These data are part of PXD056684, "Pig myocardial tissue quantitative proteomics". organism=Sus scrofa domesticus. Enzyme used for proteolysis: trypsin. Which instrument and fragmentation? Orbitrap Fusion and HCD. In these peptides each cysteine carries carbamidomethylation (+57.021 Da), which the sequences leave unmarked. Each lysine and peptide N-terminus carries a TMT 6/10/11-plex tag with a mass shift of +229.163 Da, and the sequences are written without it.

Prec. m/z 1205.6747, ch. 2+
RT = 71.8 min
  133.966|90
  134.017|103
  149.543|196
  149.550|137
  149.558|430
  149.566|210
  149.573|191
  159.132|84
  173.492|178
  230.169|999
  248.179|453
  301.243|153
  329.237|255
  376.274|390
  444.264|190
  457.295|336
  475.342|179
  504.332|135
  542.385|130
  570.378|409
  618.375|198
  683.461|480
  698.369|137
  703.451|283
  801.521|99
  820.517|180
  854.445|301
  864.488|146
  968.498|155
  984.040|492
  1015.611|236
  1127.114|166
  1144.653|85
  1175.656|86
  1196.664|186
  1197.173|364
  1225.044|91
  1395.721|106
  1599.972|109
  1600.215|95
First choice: VDKVDEERYDVEVK
Certainty: 99%
Other possibilities: none found
Mods: only the fixed ones
Chemical formula: C98[13C]12H179N22[15N]3O34
Monoisotopic mass: 2409.3360 Da
Explained intensity: 50%
Cleavages seen: 8 of 13
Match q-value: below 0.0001
Precursor neutral mass: 2409.335 Da
Residues the ladder does not order: V4-D5, E7-D10, V11-E12
Interpreted peaks: whole tag = 230.169; a1 = 301.243; b1 = 329.237; y1 = 376.274; b2 = 444.264; y2 = 475.342; y9^2 = 698.369; y4 = 703.451; b3 = 801.521; b10^2 = 854.445; b12^2 = 968.498; y12^2 = 984.040; b5 = 1015.611; b6 = 1144.653; p-H2O^2 = 1196.664; p-H2O^2 iso1 = 1197.173; y9 = 1395.721